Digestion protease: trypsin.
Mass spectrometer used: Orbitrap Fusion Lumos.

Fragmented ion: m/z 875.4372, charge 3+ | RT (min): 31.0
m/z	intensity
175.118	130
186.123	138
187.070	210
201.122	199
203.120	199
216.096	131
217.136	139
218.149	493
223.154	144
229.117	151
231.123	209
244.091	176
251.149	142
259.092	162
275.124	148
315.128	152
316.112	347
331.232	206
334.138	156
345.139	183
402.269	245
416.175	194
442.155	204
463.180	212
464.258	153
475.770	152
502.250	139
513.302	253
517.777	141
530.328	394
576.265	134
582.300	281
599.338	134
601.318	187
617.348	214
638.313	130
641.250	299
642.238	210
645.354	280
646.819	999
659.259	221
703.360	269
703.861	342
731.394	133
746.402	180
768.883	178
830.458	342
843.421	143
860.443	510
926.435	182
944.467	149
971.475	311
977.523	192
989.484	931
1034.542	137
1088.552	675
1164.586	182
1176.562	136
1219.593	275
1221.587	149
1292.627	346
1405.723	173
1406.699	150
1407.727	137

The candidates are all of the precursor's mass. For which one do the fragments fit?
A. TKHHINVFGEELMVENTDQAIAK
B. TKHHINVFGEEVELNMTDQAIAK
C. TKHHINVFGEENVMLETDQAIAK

A, peptide TKHHINVFGEELMVENTDQAIAK.

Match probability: 0.99
Fragment ions:
mz,ion
218.149,y2
331.232,y3
402.269,y4
530.328,y5
645.354,y6
746.402,y7
860.443,y8
989.484,y9
1088.552,y10
1219.593,y11
617.348,b5
731.394,b6
830.458,b7
977.523,b8
1034.542,b9
517.777,b9^2
582.300,b10^2
1292.627,b11
646.819,b11^2
1405.723,b12
703.360,b12^2
768.883,b13^2
201.122,y2-17
513.302,y5-17
843.421,y8-17
971.475,y9-18
599.338,b5-18
187.070,int. GE
216.096,int. NT
223.154,int. HI-28
229.117,int. VE
244.091,int. EN
251.149,int. HI
259.092,int. EE
275.124,int. HH
315.128,int. DQA
316.112,int. GEE
334.138,int. FGE
345.139,int. ENT
416.175,int. TDQA
463.180,int. FGEE
464.258,int. HINV
502.250,int. HHIN
703.861,b12^2 iso1